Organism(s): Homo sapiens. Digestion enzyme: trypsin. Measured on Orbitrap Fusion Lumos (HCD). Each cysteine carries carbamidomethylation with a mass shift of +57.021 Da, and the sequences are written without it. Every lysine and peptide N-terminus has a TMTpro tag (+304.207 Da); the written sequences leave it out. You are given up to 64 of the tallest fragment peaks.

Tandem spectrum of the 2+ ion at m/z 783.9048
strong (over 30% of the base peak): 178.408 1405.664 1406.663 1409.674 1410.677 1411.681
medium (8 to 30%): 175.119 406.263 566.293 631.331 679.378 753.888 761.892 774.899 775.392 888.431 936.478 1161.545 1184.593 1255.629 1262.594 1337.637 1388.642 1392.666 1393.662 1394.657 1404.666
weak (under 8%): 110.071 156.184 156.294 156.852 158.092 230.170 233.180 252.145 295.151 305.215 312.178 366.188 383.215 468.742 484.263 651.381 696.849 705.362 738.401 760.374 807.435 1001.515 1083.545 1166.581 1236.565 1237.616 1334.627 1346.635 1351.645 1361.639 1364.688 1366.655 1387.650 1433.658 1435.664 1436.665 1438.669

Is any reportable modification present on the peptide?
No, none.

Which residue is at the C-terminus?
Arginine, written R.

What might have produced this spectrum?
TCIQEFTAHR, 99%

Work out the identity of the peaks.
y1+ +R at 175.119, y2+ +H at 312.178, y3+ +A at 383.215, y4+ +T at 484.263, y5+ +F at 631.331, y6+ +E at 760.374, y7+ +Q at 888.431, y8+ +I at 1001.515, y9+ +C at 1161.545, b1+ +T at 406.263, b2+ +C at 566.293, b3+ +I at 679.378, b4+ +Q at 807.435, b5+ +E at 936.478, b6+ +F at 1083.545, b7+ +T at 1184.593, b8+ +A at 1255.629, b9++ +H at 696.849, y1-NH3+ at 158.092, y2-NH3+ at 295.151, y3-NH3+ at 366.188, b7-H2O+ at 1166.581, b8-H2O+ at 1237.616, a3+ at 651.381, p-H2O++ at 774.899, p-NH3++ at 775.392, imm. H at 110.071, tag ion at 305.215

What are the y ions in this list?
y1, y2, y3, y4, y5, y6, y7, y8 and y9.

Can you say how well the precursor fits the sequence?
We calculate m/z 783.9045, so the error is +0.3 ppm.